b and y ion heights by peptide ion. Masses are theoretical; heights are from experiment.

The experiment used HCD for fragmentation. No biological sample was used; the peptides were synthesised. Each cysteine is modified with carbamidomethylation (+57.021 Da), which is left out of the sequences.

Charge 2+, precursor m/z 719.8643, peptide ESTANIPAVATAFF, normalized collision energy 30
-----
166.086	29 (y1)
313.155	100 (y2)
384.192	4 (y3)
389.167	5 (b4)
503.210	16 (b5)
556.277	7 (y5)
616.294	47 (b6)
784.384	16 (b8)
823.435	35 (y8)
883.452	17 (b9)
954.489	9 (b10)
1126.574	12 (b12)
-----

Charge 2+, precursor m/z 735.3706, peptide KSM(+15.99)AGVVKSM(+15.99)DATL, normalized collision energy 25
-----
233.150	10 (y2)
526.267	9 (b10^2)
583.781	37 (b11^2)
590.297	22 (b6)
619.299	44 (b12^2)
653.281	11 (y6)
669.823	100 (b13^2)
689.365	41 (b7)
781.376	21 (y7)
817.460	12 (b8)
880.444	21 (y8)
1107.571	9 (y11)
-----

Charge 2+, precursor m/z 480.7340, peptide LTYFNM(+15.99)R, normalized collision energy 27
-----
175.119	3 (y1)
215.139	36 (b2)
292.136	2 (y4^2)
322.154	2 (y2)
373.668	21 (y5^2)
378.202	1 (b3)
424.192	7 (y6^2)
436.197	26 (y3)
525.271	1 (b4)
583.266	56 (y4)
746.329	100 (y5)
847.377	35 (y6)
-----

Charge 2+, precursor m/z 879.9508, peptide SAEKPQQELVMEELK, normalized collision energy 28
-----
147.113	8 (y1)
159.076	15 (b2)
260.197	17 (y2)
288.119	17 (b3)
389.239	7 (y3)
416.214	10 (b4)
506.259	3 (b9^2)
513.267	3 (b5)
518.282	6 (y4)
555.793	6 (b10^2)
641.325	4 (b6)
649.323	13 (y5)
672.347	9 (y11^2)
685.835	4 (b12^2)
736.395	29 (y12^2)
748.391	8 (y6)
750.356	5 (b13^2)
800.916	9 (y13^2)
861.475	4 (y7)
990.518	8 (y8)
1011.511	6 (b9)
1110.579	11 (b10)
1118.576	5 (y9)
1343.688	100 (y11)
1370.662	4 (b12)
1499.705	9 (b13)
1612.789	3 (b14)
-----

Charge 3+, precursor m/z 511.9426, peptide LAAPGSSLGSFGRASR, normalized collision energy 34
-----
175.119	5 (y1)
185.128	42 (b2)
256.166	6 (b3)
262.151	1 (y2)
333.188	2 (y3)
347.193	1 (y6^2)
390.709	1 (y7^2)
419.220	7 (y8^2)
475.762	5 (y9^2)
519.278	9 (y10^2)
546.311	1 (y5)
562.794	17 (y11^2)
591.305	63 (y12^2)
601.320	1 (b13^2)
636.838	1 (b14^2)
639.831	100 (y13^2)
675.350	29 (y14^2)
680.354	1 (b15^2)
693.379	1 (y6)
710.868	18 (y15^2)
780.411	1 (y7)
837.433	2 (y8)
1037.549	1 (y10)
1124.581	1 (y11)
1181.602	1 (y12)
-----